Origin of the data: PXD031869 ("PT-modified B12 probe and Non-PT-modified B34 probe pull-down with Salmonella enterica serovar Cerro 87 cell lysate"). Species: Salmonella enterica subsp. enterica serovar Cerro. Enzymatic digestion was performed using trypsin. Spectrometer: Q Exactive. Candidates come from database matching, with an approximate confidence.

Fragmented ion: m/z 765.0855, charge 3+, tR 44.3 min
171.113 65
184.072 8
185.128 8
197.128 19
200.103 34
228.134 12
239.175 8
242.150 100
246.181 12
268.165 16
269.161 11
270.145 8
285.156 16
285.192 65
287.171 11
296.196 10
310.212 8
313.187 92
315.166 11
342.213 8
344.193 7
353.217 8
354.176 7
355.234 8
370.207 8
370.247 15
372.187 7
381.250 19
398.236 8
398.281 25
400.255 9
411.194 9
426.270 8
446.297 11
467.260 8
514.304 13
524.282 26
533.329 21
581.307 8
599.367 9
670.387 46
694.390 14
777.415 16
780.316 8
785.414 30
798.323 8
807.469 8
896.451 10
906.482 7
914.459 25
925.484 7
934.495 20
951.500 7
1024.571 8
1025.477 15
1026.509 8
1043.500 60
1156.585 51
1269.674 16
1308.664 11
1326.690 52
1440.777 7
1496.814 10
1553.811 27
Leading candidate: IGAAIGSGIGGLGLIEEN(deam)HSSLVK (high)
Mods: deamidation on N18 | Elemental formula: C100H169N27O34 | Explained intensity: 67% | Bond coverage: 15 of 23 | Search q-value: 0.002 | Stretches of unproven order: I1-G2, G6-I9, G10-L12, S21-L22, V23-K24
Annotation: b2 (171.11), int AI (185.13), int GAA (200.10), int GIG (228.13), b3 (242.15), y2 (246.18), int GIGG (285.16), a4 (285.19), b4 (313.19), int IGSG (315.17), b5 (426.27), y4 (446.30), y5 (533.33), y6 (670.39), y15^2+ (777.42), y7 (785.41), y8-H2O (896.45), y8 (914.46), y19-H2O^2+ (925.48), y19^2+ (934.50), b13 (1024.57), y9 (1043.50), y10 (1156.59), y11 (1269.67), y12 (1326.69), y15 (1553.81)